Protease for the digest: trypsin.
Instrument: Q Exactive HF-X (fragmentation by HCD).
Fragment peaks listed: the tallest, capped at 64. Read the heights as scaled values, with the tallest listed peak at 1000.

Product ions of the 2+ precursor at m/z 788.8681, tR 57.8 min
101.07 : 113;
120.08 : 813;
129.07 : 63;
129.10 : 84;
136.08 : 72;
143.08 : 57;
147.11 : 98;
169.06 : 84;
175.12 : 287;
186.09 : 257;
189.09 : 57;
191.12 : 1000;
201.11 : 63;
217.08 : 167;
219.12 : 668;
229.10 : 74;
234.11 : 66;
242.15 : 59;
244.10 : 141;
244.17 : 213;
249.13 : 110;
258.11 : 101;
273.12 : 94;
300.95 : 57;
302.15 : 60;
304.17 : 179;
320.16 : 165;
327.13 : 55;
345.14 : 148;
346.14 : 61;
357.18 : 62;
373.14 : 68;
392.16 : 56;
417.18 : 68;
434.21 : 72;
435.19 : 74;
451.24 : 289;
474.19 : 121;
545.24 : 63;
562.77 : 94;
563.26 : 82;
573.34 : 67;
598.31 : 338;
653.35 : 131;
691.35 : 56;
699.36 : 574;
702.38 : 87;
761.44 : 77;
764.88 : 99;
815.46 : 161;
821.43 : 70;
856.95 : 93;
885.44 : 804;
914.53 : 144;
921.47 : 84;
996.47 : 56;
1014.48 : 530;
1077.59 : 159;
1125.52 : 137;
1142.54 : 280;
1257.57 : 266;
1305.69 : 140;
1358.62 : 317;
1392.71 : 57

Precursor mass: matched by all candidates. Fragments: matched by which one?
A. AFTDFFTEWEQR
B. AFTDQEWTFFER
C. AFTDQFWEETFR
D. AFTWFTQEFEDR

AFTDQEWTFFER, choice B.

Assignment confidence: 0.99
Assigned peaks: 101.07 -> Imm-Q, 120.08 -> Imm-F, 175.12 -> y1, 189.09 -> int(TD-CO), 191.12 -> a2, 217.08 -> int(TD), 219.12 -> b2, 244.10 -> int(DQ), 249.13 -> int(FT), 258.11 -> int(QE), 302.15 -> b3-H2O, 304.17 -> y2, 320.16 -> b3, 327.13 -> int(TDQ-H2O), 345.14 -> int(TDQ), 373.14 -> int(DQE), 417.18 -> b4-H2O, 434.21 -> y3-NH3, 435.19 -> b4, 451.24 -> y3, 474.19 -> int(TDQE), 545.24 -> b5-H2O, 562.77 -> y8-H2O 2+, 563.26 -> y8-NH3 2+, 598.31 -> y4, 699.36 -> y5, 885.44 -> y6, 996.47 -> y7-H2O, 1014.48 -> y7, 1125.52 -> y8-NH3, 1142.54 -> y8, 1257.57 -> y9, 1358.62 -> y10